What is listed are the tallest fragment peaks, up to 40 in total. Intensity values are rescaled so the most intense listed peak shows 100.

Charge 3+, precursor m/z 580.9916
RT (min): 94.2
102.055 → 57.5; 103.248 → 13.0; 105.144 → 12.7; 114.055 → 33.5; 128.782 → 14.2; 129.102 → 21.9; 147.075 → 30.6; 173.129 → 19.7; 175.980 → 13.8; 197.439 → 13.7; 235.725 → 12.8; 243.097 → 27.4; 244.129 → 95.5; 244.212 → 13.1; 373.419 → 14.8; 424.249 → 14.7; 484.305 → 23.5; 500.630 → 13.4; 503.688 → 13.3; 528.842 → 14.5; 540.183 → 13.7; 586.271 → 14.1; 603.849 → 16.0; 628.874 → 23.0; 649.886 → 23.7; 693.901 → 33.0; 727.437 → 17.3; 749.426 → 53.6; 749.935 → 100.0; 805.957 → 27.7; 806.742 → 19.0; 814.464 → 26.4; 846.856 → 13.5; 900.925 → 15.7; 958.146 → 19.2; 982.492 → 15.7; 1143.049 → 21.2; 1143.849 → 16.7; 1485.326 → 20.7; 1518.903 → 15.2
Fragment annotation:
y13^2+	749.935
y2	244.129
imm. E	102.055
b13^2+	749.426
b1	114.055
y1	147.075
y14-NH3^2+	805.957
b2	243.097
y14^2+	814.464
y11^2+	649.886
Rank 1: [Acetyl]-AETVADTRRLITKPQ (0.90)
Mods: acetylation on the N-terminus; Calculated mass: 1739.9530 Da; Error: -0.0 ppm; Source protein: Sorting nexin-3 (SNX3, O60493); Taxon: Homo sapiens; Observed mass: 1739.953 Da; Order taken from the database: T3-V4, A5-K13

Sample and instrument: The origin of the sample is Homo sapiens. Recorded for this sample: material: peripheral blood mononuclear cells; clinical group: acute myeloid leukemia; extract: HLA-bound peptides (immunoprecipitation). Peptides analyzed as is, no protease digest. Fragmented using HCD.